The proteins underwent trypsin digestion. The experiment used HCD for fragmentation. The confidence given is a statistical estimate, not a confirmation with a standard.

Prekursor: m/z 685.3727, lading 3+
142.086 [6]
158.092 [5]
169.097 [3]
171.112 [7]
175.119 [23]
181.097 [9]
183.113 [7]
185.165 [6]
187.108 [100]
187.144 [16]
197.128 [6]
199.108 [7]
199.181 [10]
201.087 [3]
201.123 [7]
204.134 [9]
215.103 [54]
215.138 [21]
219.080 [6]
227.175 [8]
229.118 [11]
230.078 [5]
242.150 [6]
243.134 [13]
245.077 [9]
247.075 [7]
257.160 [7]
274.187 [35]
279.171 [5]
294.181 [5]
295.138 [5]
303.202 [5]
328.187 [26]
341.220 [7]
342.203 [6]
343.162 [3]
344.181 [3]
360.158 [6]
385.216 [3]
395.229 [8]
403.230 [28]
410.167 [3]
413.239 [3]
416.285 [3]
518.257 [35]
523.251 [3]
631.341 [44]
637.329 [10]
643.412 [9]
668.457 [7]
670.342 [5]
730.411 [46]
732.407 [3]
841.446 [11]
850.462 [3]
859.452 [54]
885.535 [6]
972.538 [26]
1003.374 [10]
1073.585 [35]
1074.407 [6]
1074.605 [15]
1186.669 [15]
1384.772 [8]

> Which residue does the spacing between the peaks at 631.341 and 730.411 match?
The gap comes to 99.070. The residue that fits is valine (V), residue mass 99.068.

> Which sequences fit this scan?
DVILDNPTLTLEVLDEVR (99%)

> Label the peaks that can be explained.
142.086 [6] n/a
158.092 [5] y1-NH3
169.097 [3] n/a
171.112 [7] internal PT-CO
175.119 [23] y1
181.097 [9] internal PT-H2O
183.113 [7] n/a
185.165 [6] n/a
187.108 [100] a2
187.144 [16] internal TL-CO
197.128 [6] internal TL-H2O
199.108 [7] internal PT
199.181 [10] internal IL-CO
201.087 [3] n/a
201.123 [7] internal LD-CO
204.134 [9] n/a
215.103 [54] b2
215.138 [21] internal TL
219.080 [6] n/a
227.175 [8] internal IL
229.118 [11] internal LD
230.078 [5] internal DN
242.150 [6] n/a
243.134 [13] internal LE
245.077 [9] internal DE
247.075 [7] n/a
257.160 [7] y2-NH3
274.187 [35] y2
279.171 [5] n/a
294.181 [5] n/a
295.138 [5] n/a
303.202 [5] n/a
328.187 [26] b3
341.220 [7] n/a
342.203 [6] internal ILD
343.162 [3] internal LDN
344.181 [3] internal TLE
360.158 [6] n/a
385.216 [3] y3-H2O
395.229 [8] n/a
403.230 [28] y3
410.167 [3] n/a
413.239 [3] internal PTLT
416.285 [3] n/a
518.257 [35] y4
523.251 [3] n/a
631.341 [44] y5
637.329 [10] n/a
643.412 [9] n/a
668.457 [7] n/a
670.342 [5] b6
730.411 [46] y6
732.407 [3] n/a
841.446 [11] y7-H2O
850.462 [3] n/a
859.452 [54] y7
885.535 [6] n/a
972.538 [26] y8
1003.374 [10] n/a
1073.585 [35] y9
1074.407 [6] n/a
1074.605 [15] n/a
1186.669 [15] y10
1384.772 [8] y12

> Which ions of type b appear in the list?
b2, b3 and b6.

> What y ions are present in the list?
y1, y2, y3, y4, y5, y6, y7, y8, y9, y10 and y12.